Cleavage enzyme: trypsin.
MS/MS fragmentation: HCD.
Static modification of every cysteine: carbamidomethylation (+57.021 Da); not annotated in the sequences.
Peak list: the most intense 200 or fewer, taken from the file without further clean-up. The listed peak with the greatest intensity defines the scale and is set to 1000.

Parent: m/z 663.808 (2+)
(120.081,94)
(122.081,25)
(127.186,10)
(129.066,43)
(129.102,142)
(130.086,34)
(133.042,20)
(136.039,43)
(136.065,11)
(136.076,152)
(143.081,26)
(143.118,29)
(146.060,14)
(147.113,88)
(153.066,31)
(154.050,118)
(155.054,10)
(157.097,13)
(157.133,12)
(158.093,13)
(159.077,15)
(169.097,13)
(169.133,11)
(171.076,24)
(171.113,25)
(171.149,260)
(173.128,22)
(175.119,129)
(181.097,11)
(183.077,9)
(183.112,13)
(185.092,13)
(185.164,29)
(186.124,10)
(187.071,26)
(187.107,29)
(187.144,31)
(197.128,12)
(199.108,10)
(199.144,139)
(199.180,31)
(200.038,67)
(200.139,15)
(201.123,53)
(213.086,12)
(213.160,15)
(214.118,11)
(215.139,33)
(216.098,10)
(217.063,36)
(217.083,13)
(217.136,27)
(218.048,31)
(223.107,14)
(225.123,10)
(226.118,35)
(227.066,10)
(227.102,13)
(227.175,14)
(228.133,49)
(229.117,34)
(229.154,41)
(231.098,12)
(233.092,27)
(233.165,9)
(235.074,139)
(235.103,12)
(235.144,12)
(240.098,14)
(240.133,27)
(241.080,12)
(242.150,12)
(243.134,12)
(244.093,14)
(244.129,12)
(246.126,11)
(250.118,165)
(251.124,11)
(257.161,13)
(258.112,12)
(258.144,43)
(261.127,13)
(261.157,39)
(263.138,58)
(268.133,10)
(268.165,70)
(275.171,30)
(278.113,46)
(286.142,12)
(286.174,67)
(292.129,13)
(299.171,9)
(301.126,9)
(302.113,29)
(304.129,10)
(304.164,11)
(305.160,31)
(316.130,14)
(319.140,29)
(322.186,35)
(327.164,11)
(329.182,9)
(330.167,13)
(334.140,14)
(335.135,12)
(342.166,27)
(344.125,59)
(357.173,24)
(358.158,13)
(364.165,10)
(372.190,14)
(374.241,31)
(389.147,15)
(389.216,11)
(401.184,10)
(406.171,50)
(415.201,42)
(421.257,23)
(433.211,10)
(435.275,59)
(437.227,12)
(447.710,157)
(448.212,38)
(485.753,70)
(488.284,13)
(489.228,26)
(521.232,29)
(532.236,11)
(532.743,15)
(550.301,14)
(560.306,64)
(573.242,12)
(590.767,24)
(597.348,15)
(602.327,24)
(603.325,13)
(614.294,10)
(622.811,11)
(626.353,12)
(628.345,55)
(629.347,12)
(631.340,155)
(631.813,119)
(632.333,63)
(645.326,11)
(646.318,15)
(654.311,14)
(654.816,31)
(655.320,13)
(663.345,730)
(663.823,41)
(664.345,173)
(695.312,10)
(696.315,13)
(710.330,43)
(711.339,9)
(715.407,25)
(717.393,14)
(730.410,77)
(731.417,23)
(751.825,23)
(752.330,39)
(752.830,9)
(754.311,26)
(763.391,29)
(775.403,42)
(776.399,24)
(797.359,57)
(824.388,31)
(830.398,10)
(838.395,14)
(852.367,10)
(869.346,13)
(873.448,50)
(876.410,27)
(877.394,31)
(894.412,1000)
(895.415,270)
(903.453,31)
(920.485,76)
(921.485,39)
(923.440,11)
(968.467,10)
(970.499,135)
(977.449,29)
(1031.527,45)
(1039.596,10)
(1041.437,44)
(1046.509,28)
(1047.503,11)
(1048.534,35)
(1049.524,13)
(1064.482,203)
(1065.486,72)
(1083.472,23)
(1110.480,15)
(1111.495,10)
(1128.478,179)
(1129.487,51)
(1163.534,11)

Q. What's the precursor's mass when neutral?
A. 1325.601 Da = 2 × (m/z − 1.00728).

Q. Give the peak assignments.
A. y7+ = 894.412 | y7+ iso1 = 895.415 | a2+ = 171.149 | y9-CH4SO+ = 1064.482 | y9+ = 1128.478 | y7++ = 447.710 | b2+ = 199.144 | y1+ = 175.119 | prec-CH4SO++ = 631.813 | immonium F = 120.081 | y9-CH4SO+ iso1 = 1065.486 | b3-H2O+ = 268.165 | b3+ = 286.174 | y6+ = 797.359 | y9+ iso1 = 1129.487 | y5+ = 710.330 | b4-H2O+ = 415.201 | y7++ iso1 = 448.212 | y2+ = 322.186 | y2-NH3+ = 305.160 | y8++ = 521.232 | y8-CH4SO+ = 977.449 | y7-H2O+ = 876.410 | y8-CH4SO++ = 489.228 | y3+ = 421.257 | immonium C(cam) = 133.042 | int(CEV) = 389.147 | int(VSM[Oxidation]-H2O) = 316.130 | y4+ = 550.301 | int(VSM[Oxidation]) = 334.140 | y1-NH3+ = 158.093 | b4+ = 433.211 | y5+ iso1 = 711.339

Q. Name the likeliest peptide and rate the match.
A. VVSM[Oxidation]PSCEVFR (fairly high)

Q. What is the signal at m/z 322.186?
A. The peak at m/z 322.186 comes from y2+, that is, the last 2 residues (FR), charge 1+.

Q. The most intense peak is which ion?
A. The ion observed at m/z 894.412 is y7+. It represents the last 7 residues (PSCEVFR), charge 1+.

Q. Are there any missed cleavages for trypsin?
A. Zero missed sites.

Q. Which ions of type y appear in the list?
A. y1, y2, y3, y4, y5, y6, y7, y8 and y9.